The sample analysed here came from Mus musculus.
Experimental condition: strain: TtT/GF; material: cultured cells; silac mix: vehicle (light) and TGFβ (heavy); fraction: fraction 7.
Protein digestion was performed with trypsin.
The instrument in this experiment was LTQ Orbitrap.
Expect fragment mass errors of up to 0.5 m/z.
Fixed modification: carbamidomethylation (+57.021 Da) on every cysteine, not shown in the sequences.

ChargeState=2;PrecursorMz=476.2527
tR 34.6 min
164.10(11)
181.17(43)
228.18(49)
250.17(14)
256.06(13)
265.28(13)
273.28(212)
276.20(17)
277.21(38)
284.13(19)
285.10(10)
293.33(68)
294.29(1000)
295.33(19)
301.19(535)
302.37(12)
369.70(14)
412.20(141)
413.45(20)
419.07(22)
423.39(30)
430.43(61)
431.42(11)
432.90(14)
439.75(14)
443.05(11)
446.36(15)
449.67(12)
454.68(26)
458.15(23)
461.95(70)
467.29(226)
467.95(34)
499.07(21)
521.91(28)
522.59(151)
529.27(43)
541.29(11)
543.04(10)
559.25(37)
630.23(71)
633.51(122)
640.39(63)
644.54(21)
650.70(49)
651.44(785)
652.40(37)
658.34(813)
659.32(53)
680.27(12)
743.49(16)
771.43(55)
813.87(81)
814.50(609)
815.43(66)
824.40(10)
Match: HYEVEIR[Label:13C(6)]
Estimated confidence: near certain
Chemical formula: C36[13C]6H64N12O13
Monoisotopic mass: 950.4917 Da
Mass error: -0.9 ppm
Explained intensity: 84%
Bond coverage: 6 of 6
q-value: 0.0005
Organism: Mus musculus
Neutral mass: 950.491 Da
Order taken from the database: none
Peaks accounted for: y1 = 181.17; y2 = 294.29; y3 = 423.39; y4 = 522.59; y5 = 651.44; y6 = 814.50; b2 = 301.19; b4 = 529.27; b5 = 658.34; b6 = 771.43; y2-NH3 = 277.21; y5-H2O = 633.51; b3-H2O = 412.20; b5-H2O = 640.39; a2 = 273.28; precursor-H2O^2+ = 467.29; y5 iso1 = 652.40; b5 iso1 = 659.32; y6 iso1 = 815.43